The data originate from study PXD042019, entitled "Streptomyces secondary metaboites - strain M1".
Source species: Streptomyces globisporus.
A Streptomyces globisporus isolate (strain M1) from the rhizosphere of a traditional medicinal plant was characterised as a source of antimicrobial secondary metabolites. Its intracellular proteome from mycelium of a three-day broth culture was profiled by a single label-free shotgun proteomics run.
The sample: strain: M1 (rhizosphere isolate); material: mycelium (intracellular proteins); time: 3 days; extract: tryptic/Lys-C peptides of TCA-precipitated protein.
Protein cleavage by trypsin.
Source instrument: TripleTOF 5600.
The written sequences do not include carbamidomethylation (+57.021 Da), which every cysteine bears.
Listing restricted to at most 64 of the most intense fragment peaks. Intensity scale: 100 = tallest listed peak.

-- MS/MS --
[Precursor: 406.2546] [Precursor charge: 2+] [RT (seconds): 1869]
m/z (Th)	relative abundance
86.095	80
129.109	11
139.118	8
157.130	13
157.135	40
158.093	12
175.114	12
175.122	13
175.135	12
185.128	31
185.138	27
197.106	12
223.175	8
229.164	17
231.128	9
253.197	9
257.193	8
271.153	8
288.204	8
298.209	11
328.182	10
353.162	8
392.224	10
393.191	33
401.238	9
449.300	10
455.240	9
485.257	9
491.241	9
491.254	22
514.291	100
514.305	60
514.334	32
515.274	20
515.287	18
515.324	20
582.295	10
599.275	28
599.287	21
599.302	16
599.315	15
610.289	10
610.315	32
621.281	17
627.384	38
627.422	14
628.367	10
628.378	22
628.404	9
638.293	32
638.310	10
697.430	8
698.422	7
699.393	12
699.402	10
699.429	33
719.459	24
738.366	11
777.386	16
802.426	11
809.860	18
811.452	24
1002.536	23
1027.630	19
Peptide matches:
- IALPELR, secure
Elemental formula: C37H66N10O10 | Calculated mass: 810.4963 Da | Explained intensity: 25% | Bonds covered: 5 of 6
Peaks accounted for: 175.12 [y1]; 288.20 [y2]; 514.31 [y4]; 627.38 [y5]; 698.42 [y6]; 185.13 [b2]; 298.21 [b3]; 158.09 [y1-NH3]; 157.14 [a2]; 86.10 [immonium L/I]